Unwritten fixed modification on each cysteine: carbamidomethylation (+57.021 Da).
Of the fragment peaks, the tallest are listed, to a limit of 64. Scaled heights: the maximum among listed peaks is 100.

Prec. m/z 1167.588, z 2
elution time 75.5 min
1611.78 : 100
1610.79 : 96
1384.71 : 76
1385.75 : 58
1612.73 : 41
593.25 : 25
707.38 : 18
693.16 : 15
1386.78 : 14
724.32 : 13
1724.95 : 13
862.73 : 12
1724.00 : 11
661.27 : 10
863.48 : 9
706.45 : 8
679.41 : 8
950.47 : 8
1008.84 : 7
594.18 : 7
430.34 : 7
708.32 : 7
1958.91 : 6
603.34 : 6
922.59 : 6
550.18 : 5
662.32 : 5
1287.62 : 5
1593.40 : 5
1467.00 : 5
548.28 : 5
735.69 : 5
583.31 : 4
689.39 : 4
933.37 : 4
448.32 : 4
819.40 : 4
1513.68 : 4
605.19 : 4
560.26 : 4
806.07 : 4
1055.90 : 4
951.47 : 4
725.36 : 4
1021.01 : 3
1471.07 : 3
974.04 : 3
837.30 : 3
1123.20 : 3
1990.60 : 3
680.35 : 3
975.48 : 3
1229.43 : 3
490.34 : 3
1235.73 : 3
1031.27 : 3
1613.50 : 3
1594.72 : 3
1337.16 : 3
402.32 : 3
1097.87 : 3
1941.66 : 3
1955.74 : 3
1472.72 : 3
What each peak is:
490.34,y(4)
603.34,y(5)
975.48,y(8)
1287.62,y(11)
1384.71,y(12)
693.16,y(12)(2+)
1513.68,y(13)
1610.79,y(14)
806.07,y(14)(2+)
1724.00,y(15)
862.73,y(15)(2+)
448.32,b(4)
724.32,b(6)
950.47,b(8)
1472.72,b(13)
593.25,b(5)-H2O
706.45,b(6)-H2O
707.38,b(6)-NH3
933.37,b(8)-NH3
583.31,a(5)
708.32,b(6)-NH3+i
725.36,b(6)+i
951.47,b(8)+i
1385.75,y(12)+i
1611.78,y(14)+i
1724.95,y(15)+i
Shortlist:
1. EGFNYLPEPPSQIMQLITEK (prob. 0.99)
PTMs: none; Molecular formula: C106H164N24O33S; Theoretical neutral mass: 2333.1613 Da; Matched intensity: 70%; Backbone bonds with an ion: 10 of 19; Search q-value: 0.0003; Species: Trypanosoma cruzi; Stretches of unproven order: E1-N4, P10-Q12, M14-Q15, I17-K20

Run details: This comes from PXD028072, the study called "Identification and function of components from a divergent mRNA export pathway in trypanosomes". The specimen is from Trypanosoma cruzi Dm28c. Conditions of this sample: strain: Dm28c; genotype: wild type. Protease for the digest: trypsin. The instrument used was LTQ Orbitrap XL ETD. The fragment scans are low resolution (about ±0.5 m/z).